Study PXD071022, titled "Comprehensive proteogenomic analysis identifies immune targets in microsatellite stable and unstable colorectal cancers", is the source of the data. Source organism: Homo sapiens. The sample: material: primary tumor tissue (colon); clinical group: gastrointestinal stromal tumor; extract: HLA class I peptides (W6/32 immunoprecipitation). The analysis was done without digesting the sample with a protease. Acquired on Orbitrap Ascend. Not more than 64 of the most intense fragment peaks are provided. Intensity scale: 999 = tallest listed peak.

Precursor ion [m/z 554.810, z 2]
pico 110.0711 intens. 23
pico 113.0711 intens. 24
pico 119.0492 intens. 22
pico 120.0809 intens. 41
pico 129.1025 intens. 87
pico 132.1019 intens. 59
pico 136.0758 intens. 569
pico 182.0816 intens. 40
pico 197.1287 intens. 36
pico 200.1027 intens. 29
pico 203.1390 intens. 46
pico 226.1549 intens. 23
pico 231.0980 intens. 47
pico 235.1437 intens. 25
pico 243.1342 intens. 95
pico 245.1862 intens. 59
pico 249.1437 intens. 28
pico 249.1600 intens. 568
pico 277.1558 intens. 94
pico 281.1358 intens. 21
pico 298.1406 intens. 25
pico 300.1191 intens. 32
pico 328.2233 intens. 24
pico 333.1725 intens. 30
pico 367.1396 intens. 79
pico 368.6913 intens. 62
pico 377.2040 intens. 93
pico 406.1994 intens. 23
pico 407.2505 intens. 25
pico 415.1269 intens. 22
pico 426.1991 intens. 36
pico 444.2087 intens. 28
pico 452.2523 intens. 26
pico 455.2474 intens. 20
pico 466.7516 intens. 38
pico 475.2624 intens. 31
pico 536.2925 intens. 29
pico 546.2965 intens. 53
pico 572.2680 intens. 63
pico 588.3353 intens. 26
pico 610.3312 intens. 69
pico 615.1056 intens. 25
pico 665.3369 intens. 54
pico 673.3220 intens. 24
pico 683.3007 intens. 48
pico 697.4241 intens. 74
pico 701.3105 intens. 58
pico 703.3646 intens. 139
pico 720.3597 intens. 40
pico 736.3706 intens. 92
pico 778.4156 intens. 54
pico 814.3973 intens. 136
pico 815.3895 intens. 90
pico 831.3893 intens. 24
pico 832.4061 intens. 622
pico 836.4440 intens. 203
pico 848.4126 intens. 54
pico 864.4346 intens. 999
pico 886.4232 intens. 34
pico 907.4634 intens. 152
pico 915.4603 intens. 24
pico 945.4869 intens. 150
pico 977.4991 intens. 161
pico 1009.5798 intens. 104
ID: RLHEEAQLL
Probability correct: 99%
PTMs: none; Molecular formula: C48H81N15O15; Calculated mass: 1107.6037 Da; Matched intensity: 24%; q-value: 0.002; Source protein: Obscurin (OBSCN, Q5VST9); Organism: Homo sapiens; Neutral mass: 1107.605 Da
Peak labels: immonium H at 110.0711; y1 at 132.1019; y2 at 245.1862; b5 2+ at 333.1725; b6 2+ at 368.6913; b3 at 407.2505; b4 at 536.2925; precursor-NH3 2+ at 546.2965; b5 at 665.3369; b6 at 736.3706; b7 at 864.4346